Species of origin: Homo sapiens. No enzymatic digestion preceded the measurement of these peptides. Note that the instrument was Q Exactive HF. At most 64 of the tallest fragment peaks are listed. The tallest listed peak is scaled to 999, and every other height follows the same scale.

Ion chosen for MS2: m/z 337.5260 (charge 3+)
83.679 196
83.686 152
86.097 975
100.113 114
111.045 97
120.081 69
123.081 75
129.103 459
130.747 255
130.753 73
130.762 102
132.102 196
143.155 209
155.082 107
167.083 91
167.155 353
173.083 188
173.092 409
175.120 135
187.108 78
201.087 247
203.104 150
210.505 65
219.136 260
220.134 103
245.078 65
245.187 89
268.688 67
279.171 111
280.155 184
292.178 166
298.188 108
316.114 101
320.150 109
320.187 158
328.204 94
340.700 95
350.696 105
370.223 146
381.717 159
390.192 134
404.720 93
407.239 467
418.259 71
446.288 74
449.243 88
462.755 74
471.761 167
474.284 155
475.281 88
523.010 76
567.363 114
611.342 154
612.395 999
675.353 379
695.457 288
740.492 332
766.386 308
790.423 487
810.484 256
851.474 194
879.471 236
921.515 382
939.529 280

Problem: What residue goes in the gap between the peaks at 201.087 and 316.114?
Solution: The residue mass of aspartate (D) is 115.027, which matches the gap of 115.027.

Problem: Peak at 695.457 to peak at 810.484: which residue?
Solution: The gap equals 115.027 and corresponds to aspartate (D), which has a residue mass of 115.027.

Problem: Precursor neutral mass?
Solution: 1009.556 Da. Working: subtract the proton mass 1.00728 from the m/z, then multiply by 3.

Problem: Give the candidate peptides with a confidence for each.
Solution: AEDKKGHLI - 99%

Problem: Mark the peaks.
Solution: 86.097 = imm L/I, 173.092 = a2, 921.515 = y8-H2O, 766.386 = b7, 695.457 = y6, 939.529 = y8, 810.484 = y7, 201.087 = b2, 879.471 = b8, 132.102 = y1, 851.474 = a8, 567.363 = y5, 316.114 = b3, 245.187 = y2